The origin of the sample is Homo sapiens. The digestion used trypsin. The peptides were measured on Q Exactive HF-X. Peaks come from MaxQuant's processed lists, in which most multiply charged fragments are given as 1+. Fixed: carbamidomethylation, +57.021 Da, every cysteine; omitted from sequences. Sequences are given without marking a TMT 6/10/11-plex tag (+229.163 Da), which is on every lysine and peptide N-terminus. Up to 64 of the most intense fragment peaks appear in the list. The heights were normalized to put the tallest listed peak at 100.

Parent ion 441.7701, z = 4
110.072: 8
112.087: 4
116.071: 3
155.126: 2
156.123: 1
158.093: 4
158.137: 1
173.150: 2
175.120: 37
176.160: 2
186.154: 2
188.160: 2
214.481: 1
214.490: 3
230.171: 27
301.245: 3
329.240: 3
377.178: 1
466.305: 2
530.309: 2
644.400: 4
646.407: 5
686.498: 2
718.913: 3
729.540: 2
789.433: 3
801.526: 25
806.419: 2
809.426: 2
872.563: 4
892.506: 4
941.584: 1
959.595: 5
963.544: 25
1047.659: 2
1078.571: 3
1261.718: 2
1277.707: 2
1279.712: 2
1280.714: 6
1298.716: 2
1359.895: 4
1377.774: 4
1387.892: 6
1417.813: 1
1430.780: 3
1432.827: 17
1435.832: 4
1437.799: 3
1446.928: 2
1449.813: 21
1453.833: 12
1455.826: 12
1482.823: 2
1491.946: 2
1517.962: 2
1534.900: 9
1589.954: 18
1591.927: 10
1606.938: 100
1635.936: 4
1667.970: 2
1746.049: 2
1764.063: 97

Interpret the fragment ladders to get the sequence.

The precursor, m/z 441.7701 with charge state 4+, has neutral mass 1763.051 Da.

y series | from C-terminus | start H2O + H+ (19.018):
y1 175.120: +156.102 = R
y3 377.178: +202.058 = possibly A + M, or D + S (order not shown)
y(n) 892.506: +515.328 = an unassigned stretch
y(n) 963.544: +71.038 = A
y(n) 1078.571: +115.027 = D
y(n) 1435.832: +357.261 = K(+229.16)
From the last y ion to the whole peptide (MH+): 328.23 = V with the terminal +229.16

The b-ion series, read from the N-terminus, with a start of 1.007 (one proton):
b1 329.240: +328.233 = V with the terminal +229.16
b2 686.498: +357.258 = K(+229.16)
b3 801.526: +115.028 = D
b4 872.563: +71.037 = A
b5 959.595: +87.032 = S
b7 1387.892: +428.297 = possibly A + K(+229.16) (order not shown)
b9 1589.954: +202.062 = possibly A + M, or D + S (order not shown)
Final b -> MH+ less water: 156.09 = R

What the steps support is VKDAS<gap 428.297><gap 202.062>R; they leave the rest open.

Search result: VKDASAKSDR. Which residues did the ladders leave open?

428.297 = AK(tmt) (calculated 428.295)
202.062 = SD (calculated 202.059)
The whole peptide comes to 1763.051 Da, against 1763.051 measured.

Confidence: near certain
Assignments:
175.120 y1
377.178 y3
892.506 y6
963.544 y7
1078.571 y8
1435.832 y9
329.240 b1
686.498 b2
801.526 b3
872.563 b4
959.595 b5
1387.892 b7
1589.954 b9
158.093 y1-NH3
1417.813 y9-H2O
941.584 b5-H2O
301.245 a1
1359.895 a7
1764.063 precursor
112.087 Imm-R-NH3
230.171 intact tag